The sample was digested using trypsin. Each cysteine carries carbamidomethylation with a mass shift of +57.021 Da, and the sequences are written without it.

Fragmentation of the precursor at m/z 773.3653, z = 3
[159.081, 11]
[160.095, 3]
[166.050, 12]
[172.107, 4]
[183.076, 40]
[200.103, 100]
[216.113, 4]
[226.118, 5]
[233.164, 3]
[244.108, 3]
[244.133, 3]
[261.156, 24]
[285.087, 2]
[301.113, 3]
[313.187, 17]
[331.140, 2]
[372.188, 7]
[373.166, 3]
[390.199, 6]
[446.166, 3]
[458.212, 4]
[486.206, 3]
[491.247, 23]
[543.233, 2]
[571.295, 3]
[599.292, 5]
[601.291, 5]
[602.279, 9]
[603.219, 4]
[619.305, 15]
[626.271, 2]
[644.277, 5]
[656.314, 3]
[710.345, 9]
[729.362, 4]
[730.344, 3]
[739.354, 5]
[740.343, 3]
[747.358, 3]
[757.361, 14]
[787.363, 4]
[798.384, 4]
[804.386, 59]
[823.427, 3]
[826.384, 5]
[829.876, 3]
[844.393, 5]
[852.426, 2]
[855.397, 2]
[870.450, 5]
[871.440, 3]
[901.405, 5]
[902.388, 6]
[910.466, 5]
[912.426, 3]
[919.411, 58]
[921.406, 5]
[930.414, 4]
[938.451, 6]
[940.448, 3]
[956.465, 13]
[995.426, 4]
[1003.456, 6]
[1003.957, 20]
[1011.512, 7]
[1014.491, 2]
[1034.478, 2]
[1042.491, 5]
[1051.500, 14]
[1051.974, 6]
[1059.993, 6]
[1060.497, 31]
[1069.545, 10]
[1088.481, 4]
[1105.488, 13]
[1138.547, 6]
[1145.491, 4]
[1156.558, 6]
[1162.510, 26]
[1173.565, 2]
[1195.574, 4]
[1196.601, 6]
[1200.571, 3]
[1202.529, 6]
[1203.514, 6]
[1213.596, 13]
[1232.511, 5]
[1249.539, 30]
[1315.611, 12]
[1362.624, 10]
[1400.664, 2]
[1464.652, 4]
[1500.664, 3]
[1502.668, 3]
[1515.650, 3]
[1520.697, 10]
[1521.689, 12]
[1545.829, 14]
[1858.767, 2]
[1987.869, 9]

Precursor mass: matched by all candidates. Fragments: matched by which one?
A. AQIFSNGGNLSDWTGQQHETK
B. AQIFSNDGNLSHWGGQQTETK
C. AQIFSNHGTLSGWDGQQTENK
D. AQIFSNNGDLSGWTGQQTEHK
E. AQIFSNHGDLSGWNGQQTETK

Final answer: C, AQIFSNHGTLSGWDGQQTENK. b and y ion matches: 4 for A, 6 for B, 22 for C, 5 for D and 7 for E.

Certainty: 99%
Peak identities: 261.156 (y2+), 390.199 (y3+), 491.247 (y4+), 619.305 (y5+), 747.358 (y6+), 804.386 (y7+), 919.411 (y8+), 1105.488 (y9+), 1162.510 (y10+), 1249.539 (y11+), 1362.624 (y12+), 1520.697 (y14+), 1003.456 (y18++), 1059.993 (y19++), 200.103 (b2+), 313.187 (b3+), 798.384 (b7+), 855.397 (b8+), 956.465 (b9+), 1069.545 (b10+), 1156.558 (b11+), 1213.596 (b12+), 244.133 (y2-NH3+), 372.188 (y3-H2O+), 373.166 (y3-NH3+), 601.291 (y5-H2O+), 602.279 (y5-NH3+), 729.362 (y6-H2O+), 730.344 (y6-NH3+), 787.363 (y7-NH3+), 901.405 (y8-H2O+), 902.388 (y8-NH3+), 1145.491 (y10-NH3+), 1232.511 (y11-NH3+), 1502.668 (y14-H2O+), 921.406 (y17-NH3++), 1987.869 (y18-H2O+), 183.076 (b2-NH3+), 938.451 (b9-H2O+), 1138.547 (b11-H2O+), 1195.574 (b12-H2O+), 172.107 (a2+), 216.113 (int. GW-CO), 244.108 (int. GW), 301.113 (int. DGQ), 331.140 (int. SGW), 446.166 (int. SGWD), 486.206 (int. FSNH), 1521.689 (y14+ isotope)